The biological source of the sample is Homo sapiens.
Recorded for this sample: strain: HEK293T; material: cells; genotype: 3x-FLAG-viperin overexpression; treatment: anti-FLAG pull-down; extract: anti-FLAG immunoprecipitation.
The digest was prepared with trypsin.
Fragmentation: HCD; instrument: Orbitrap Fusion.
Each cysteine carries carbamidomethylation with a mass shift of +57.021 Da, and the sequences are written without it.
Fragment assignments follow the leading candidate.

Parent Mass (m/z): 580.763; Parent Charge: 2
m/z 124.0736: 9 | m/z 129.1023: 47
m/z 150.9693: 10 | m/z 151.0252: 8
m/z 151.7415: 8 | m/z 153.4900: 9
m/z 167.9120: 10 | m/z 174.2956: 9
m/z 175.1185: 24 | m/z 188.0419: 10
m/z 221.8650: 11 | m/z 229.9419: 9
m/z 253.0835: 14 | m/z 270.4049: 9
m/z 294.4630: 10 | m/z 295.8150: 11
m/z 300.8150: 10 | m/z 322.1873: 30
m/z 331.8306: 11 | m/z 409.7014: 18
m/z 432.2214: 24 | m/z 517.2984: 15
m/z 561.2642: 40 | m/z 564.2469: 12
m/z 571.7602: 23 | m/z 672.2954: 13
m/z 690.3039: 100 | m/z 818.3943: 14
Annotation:
  175.1185 y1
  432.2214 y3
  561.2642 y4
  690.3039 y5
  818.3943 y6
  409.7014 y6 2+
  672.2954 y5-H2O
  571.7602 precursor-H2O 2+
Interpretation: [Gln->pyro-Glu]-QGSSKEEQER 99%
Mods: cyclisation to pyroglutamate on the N-terminus | Intensity explained: 49% | Cleavages seen: 5 of 9 | Protein match: Nucleolar protein 14 (NOP14, P78316)